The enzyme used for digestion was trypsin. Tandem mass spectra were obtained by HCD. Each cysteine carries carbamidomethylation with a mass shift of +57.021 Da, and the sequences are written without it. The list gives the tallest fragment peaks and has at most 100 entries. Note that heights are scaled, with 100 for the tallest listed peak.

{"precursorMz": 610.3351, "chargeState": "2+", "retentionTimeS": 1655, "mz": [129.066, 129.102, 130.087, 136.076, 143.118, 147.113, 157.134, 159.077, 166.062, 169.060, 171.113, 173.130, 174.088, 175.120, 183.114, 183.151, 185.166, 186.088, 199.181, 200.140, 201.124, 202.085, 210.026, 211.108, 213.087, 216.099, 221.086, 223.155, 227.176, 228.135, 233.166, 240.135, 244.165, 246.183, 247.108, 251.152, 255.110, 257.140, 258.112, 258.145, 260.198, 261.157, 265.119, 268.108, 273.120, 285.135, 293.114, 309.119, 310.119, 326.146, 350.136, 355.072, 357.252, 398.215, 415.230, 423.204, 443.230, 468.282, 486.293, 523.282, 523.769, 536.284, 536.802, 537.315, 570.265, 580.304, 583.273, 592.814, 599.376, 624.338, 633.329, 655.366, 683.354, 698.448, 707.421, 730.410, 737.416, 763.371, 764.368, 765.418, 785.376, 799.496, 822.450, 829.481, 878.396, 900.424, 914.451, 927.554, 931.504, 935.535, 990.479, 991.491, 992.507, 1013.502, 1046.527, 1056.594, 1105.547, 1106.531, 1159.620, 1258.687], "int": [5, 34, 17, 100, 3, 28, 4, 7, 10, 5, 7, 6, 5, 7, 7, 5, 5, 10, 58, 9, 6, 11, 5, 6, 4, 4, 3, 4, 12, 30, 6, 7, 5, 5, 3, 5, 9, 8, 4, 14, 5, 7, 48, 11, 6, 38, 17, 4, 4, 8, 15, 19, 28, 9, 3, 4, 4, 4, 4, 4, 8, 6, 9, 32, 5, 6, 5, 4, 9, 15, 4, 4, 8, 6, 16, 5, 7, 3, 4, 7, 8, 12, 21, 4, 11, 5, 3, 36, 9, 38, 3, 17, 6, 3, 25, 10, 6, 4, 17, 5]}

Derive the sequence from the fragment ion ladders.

The precursor at m/z 610.3351 with charge 2+ has a neutral mass of 1218.656 Da.

y series, C-terminal residue first, counted from water plus a proton (19.018):
y1 147.113: +128.095 = K
y2 260.198: +113.085 = L/I
y3 357.252: +97.054 = P
y4 486.293: +129.041 = E
y5 599.376: +113.083 = L/I
y6 698.448: +99.072 = V
y7 799.496: +101.048 = T
y(n) 927.554: +128.058 = a gap consistent with Q, or A + G
y(n) 1056.594: +129.040 = E
Interval from the last y ion to the full peptide (MH+): 163.07 = Y

The b-ion series, read from the N-terminus, with a start of 1.007 (one proton):
b2 293.114: +292.107 = a gap consistent with E + Y
b3 350.136: +57.022 = G

Joining the ladders at b 350.136 and y 799.496: 71.04 = A

The peptide comes out as YEGATVLEPIK, calculated mass 1218.650 Da. The ladders do not distinguish L from I.

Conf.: high
Annotation:
y1-H2O: 129.10
y1-NH3: 130.09
imm(Y): 136.08
y1: 147.11
y2: 260.20
a2: 265.12
b2: 293.11
b3: 350.14
y3: 357.25
y4-H2O: 468.28
y4: 486.29
y5: 599.38
y6: 698.45
y7: 799.50
y9: 927.55
y10: 1056.59